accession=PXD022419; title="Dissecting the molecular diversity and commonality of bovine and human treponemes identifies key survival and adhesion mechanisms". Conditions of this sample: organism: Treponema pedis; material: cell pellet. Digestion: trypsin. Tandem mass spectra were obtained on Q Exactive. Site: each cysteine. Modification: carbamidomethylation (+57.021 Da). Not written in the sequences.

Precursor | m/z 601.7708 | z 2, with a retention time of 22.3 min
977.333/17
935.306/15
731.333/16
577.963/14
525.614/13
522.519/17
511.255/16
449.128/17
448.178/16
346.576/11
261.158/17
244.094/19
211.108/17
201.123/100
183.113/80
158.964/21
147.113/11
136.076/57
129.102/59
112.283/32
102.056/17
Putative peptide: EVNEGYSYNK, probability 0.90
Molecular formula: C52H75N13O20
Error: +1.6 ppm
Explained intensity: 56%
Bonds covered: 4 of 9
From protein: M18 family aminopeptidase (TPE_0818, S6A870)
Protein positions: 163-172
Observed mass: 1201.527 Da
Residues whose order the peaks leave open: E1-E4, G5-Y6, S7-Y8
Fragment matches: a_1 (102.056); y_1-H2O (129.102); imm. Y (136.076); y_1 (147.113); a_2 (201.123); b_2-H2O (211.108); int NE (244.094); y_2 (261.158); y_4 (511.255); y_6 (731.333)